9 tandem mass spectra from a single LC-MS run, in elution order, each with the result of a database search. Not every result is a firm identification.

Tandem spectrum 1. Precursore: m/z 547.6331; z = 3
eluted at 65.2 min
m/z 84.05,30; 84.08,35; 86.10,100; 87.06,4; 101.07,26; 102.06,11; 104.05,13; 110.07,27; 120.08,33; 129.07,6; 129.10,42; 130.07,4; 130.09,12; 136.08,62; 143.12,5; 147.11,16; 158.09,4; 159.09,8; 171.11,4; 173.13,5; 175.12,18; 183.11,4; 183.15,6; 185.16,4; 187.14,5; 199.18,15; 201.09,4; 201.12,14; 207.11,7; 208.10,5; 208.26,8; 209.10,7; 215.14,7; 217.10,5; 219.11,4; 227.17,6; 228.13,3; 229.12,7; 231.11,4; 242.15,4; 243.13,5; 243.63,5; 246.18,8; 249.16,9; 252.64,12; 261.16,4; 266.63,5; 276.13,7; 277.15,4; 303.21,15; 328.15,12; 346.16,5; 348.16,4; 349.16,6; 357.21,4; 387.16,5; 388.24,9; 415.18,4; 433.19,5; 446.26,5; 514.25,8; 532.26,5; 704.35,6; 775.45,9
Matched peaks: 147.11 is y1, 246.18 is y2, 446.26 is y4, 209.10 is b2, 346.16 is b3, 433.19 is b4, 217.10 is b4++, 532.26 is b5, 266.63 is b5++, 129.10 is y1-H2O, 130.09 is y1-NH3, 357.21 is y3-H2O, 704.35 is y6-NH3, 328.15 is b3-H2O, 415.18 is b4-H2O, 208.10 is b4-H2O++, 514.25 is b5-H2O, 348.16 is internal FAE, 84.05 is immonium E-H2O, 84.08 is immonium K-NH3, 86.10 is immonium L/I, 101.07 is immonium Q, 102.06 is immonium E, 110.07 is immonium H, 120.08 is immonium F
What it could be:
1. HAHSVLQFQFAEVK | firm
Molecular formula: C76H113N21O20; Explained intensity: 57%; Backbone bonds with an ion: 7 of 13; Source protein: LRR binding FLII interacting protein 1 (LRRFIP1, A0ABI7WZS2); Protein positions: 385-398; Observed mass: 1639.877 Da

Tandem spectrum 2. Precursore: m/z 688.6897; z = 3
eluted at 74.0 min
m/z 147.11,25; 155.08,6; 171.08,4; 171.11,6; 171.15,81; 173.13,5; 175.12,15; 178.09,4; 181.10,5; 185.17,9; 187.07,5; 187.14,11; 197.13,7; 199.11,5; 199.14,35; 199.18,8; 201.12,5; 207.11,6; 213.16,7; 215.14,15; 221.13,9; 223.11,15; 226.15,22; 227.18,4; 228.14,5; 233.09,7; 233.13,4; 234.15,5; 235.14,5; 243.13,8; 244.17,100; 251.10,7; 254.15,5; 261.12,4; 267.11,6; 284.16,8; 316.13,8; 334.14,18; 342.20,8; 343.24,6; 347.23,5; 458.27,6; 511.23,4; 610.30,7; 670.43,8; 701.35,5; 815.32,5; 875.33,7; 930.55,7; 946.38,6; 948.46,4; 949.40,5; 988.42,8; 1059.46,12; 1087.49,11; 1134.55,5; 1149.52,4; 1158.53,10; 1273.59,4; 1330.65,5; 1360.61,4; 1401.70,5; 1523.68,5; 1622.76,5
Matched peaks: 147.11 is y1, 244.17 is y2, 343.24 is y3, 1330.65 is y11, 1401.70 is y12, 701.35 is y12++, 199.14 is b2, 226.15 is y2-H2O, 171.15 is a2, 511.23 is internal HEML
What it could be:
1. VVYSTLAGEQYHEMLVPK | good
Molecular formula: C94H146N22O28S; Explained intensity: 43%; Backbone bonds with an ion: 6 of 17; Source protein: Tenascin R (TNR, A0ABI7WG18); Protein positions: 626-643; Observed mass: 2063.047 Da

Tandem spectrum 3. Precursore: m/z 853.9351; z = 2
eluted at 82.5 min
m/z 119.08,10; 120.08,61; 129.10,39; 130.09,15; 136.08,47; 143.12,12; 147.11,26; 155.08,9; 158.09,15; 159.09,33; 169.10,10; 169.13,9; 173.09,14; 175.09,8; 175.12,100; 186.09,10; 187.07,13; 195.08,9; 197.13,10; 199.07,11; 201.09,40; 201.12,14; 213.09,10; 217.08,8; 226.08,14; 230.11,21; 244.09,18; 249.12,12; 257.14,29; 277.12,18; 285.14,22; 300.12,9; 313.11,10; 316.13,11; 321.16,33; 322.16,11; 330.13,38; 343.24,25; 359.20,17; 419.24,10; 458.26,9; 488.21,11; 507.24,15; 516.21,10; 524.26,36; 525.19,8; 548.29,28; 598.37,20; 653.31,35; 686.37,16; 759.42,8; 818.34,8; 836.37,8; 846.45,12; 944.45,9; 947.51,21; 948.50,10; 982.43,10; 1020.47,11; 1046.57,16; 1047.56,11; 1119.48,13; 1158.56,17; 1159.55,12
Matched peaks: 147.11 is y1, 846.45 is y8, 947.51 is y9, 1046.57 is y10, 244.09 is b2, 129.10 is y1-H2O, 130.09 is y1-NH3, 226.08 is b2-H2O, 313.11 is b3-H2O
What it could be:
1. ENSETVVTGSLDDLVK isolated at M+1 | good
Molecular formula: C71H120N18O30; Explained intensity: 14%; Backbone bonds with an ion: 5 of 15; Observed mass: 1705.856 Da (M+1 peak)

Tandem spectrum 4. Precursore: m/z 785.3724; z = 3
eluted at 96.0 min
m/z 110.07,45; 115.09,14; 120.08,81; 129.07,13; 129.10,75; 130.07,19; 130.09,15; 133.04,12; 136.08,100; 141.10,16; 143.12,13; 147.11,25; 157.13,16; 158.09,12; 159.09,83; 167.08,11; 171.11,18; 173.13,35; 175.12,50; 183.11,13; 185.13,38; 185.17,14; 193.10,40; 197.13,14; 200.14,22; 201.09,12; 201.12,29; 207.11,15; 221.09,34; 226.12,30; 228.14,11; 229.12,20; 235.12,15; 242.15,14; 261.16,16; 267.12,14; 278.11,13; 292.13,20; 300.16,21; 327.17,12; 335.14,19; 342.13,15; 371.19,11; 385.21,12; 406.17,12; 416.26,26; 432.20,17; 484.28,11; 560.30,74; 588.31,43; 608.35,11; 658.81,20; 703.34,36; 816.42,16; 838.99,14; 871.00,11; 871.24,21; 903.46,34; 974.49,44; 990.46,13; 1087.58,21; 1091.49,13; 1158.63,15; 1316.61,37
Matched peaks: 147.11 is y1, 560.30 is y4, 1091.49 is y8, 1316.61 is y10, 658.81 is y10++, 221.09 is b2, 129.10 is y1-H2O, 130.09 is y1-NH3, 193.10 is a2, 242.15 is internal GAL, 292.13 is internal YGA, 335.14 is internal NYG, 342.13 is internal EDP, 406.17 is internal NYGA, 133.04 is immonium C(cam), 136.08 is immonium Y, 159.09 is immonium W
What it could be:
1. GYIWNYGALPQTWEDPC(+57.02)RK | good
Molecular formula: C108H152N28O30S; Explained intensity: 38%; Backbone bonds with an ion: 5 of 18; Source protein: inorganic diphosphatase (PPA2, A0ABI7ZF46); Protein positions: 143-161; Observed mass: 2353.095 Da

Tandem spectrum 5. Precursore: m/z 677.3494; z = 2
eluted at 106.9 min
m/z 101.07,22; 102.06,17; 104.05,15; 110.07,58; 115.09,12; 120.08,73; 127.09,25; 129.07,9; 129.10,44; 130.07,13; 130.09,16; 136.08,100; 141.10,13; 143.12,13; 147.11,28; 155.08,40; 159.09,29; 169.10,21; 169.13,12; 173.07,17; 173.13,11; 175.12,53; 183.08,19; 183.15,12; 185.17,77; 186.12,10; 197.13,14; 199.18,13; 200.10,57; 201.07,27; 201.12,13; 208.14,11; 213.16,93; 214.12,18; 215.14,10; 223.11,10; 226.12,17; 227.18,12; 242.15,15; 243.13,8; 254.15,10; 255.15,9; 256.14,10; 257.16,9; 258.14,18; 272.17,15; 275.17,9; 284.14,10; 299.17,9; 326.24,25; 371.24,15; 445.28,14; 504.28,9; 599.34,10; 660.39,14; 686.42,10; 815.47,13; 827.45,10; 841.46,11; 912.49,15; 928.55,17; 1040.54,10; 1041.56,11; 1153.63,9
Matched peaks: 175.12 is y1, 272.17 is y2, 371.24 is y3, 599.34 is y5, 827.45 is y7, 255.15 is y2-NH3, 183.08 is b2-H2O, 136.08 is immonium Y
What it could be:
1. (+42.01)-ASYYDILDVPR | firm
Molecular formula: C62H92N14O20; Explained intensity: 17%; Backbone bonds with an ion: 5 of 10; Source protein: J domain-containing protein (DNAJB2, A0ABI8A3M4); Protein positions: 2-12; Observed mass: 1352.684 Da

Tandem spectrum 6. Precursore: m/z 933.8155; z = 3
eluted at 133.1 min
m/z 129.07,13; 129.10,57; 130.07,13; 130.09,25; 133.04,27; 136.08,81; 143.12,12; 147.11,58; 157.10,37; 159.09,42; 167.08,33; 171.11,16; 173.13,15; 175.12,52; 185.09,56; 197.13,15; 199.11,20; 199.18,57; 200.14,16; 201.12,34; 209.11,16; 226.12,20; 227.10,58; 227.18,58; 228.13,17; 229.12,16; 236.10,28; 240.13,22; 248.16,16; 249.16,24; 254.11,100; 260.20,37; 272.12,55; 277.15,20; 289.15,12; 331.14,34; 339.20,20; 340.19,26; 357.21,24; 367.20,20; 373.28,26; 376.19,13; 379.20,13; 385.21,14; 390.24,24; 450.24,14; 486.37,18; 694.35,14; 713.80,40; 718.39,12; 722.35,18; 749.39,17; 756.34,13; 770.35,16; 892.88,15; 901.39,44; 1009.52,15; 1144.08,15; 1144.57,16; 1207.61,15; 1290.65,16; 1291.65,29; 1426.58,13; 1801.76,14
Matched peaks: 147.11 is y1, 260.20 is y2, 373.28 is y3, 486.37 is y4, 1144.08 is y20++, 129.07 is b2, 226.12 is b3, 129.10 is y1-H2O, 130.09 is y1-NH3
What it could be:
1. GAPSSLPEISSAHSQQMDDLFDILIK | good
Molecular formula: C122H195N31O42S; Explained intensity: 15%; Backbone bonds with an ion: 7 of 25; Source protein: SAP domain-containing protein (MRTFB, A0ABI7X8J8); Protein positions: 914-939; Observed mass: 2798.425 Da

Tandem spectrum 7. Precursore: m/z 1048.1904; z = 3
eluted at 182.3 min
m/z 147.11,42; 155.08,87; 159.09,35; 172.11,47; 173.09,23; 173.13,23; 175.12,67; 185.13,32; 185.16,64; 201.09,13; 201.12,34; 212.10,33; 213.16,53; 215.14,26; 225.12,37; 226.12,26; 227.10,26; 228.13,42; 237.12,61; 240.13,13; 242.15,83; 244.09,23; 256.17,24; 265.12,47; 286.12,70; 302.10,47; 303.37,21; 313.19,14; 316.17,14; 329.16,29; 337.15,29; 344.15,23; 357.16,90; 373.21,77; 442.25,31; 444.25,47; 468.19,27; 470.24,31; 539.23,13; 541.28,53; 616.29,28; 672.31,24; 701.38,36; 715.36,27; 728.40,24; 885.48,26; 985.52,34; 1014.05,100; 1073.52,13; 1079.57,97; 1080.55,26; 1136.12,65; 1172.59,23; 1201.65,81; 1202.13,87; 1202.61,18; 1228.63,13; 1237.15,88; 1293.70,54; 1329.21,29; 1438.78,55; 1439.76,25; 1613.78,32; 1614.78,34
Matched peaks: 175.12 is y1, 701.38 is y6, 728.40 is y13++, 885.48 is y16++, 985.52 is y18++, 1014.05 is y19++, 1079.57 is y20++, 1136.12 is y21++, 1201.65 is y22++, 1237.15 is y23++, 1293.70 is y24++, 1329.21 is y25++, 201.09 is b2, 1228.63 is y11-NH3, 1438.78 is y13-NH3, 337.15 is b4-H2O, 468.19 is b5-H2O, 539.23 is b6-H2O, 173.09 is a2, 226.12 is internal APG, 256.17 is internal ALA, 286.12 is internal PGM, 316.17 is internal MAL, 357.16 is internal PVC(+57.02), 470.24 is internal PGMAL, 541.28 is internal PGMALA
What it could be:
1. EAPGMALAMLMGSLNVTPLGMLSRPVC(+57.02)GIR | good
Molecular formula: C134H232N38O38S5; Explained intensity: 45%; Backbone bonds with an ion: 13 of 29; Source protein: MoaB/Mog domain-containing protein (GPHN, A0ABI8A6I7); Protein positions: 120-149; Observed mass: 3141.549 Da

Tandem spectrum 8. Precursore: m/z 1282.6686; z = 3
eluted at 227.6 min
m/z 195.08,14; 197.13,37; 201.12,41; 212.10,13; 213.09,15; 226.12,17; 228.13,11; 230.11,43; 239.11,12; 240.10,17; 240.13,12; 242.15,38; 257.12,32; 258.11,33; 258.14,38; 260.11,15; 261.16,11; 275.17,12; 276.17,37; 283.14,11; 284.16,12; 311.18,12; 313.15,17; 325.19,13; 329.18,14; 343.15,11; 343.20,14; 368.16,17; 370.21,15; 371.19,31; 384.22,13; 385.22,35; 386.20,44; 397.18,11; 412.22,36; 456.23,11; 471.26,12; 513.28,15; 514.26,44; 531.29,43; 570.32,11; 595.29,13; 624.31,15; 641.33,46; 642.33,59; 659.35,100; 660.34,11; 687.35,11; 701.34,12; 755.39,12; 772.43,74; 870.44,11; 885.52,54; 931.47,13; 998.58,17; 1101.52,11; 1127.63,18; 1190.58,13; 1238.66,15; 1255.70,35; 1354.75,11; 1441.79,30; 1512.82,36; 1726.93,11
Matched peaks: 275.17 is y2, 531.29 is y4, 659.35 is y5, 772.43 is y6, 885.52 is y7, 998.58 is y8, 1127.63 is y9, 1255.70 is y10, 1354.75 is y11, 1441.79 is y12, 1512.82 is y13, 260.11 is b3, 1190.58 is b13, 258.14 is y2-NH3, 385.22 is y3-H2O, 386.20 is y3-NH3, 513.28 is y4-H2O, 514.26 is y4-NH3, 642.33 is y5-NH3, 755.39 is y6-NH3, 1238.66 is y10-NH3, 1101.52 is b12-H2O, 201.12 is internal SL, 212.10 is internal QT-H2O, 228.13 is internal VQ, 230.11 is internal QT, 240.10 is internal QE-H2O, 242.15 is internal QL, 257.12 is internal QQ, 258.11 is internal QE, 325.19 is internal TQL-H2O, 329.18 is internal QTV, 343.20 is internal TQL, 370.21 is internal QLQ, 371.19 is internal QEL, 471.26 is internal TQLQ
What it could be:
1. MGASLSELSGSVAQTVTQLQMTLASVQELLIQQQQK | good
Molecular formula: C163H281N45O57S2; Explained intensity: 70%; Backbone bonds with an ion: 13 of 35; Source protein: Peroxisomal membrane protein PEX14 (PEX14, A0ABI8A219); Protein positions: 148-183; Observed mass: 3844.984 Da

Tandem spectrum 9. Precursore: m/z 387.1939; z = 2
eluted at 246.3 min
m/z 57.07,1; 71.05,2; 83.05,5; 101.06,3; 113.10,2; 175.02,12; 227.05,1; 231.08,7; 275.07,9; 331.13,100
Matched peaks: -
What it could be: unknown
Observed mass: 772.373 Da

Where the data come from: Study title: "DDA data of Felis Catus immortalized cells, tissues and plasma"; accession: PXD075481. Origin (species): Felis catus. Recorded for this sample: material: brain tissue; health: healthy. Proteolysis: trypsin. Acquisition: HCD on Q Exactive HF.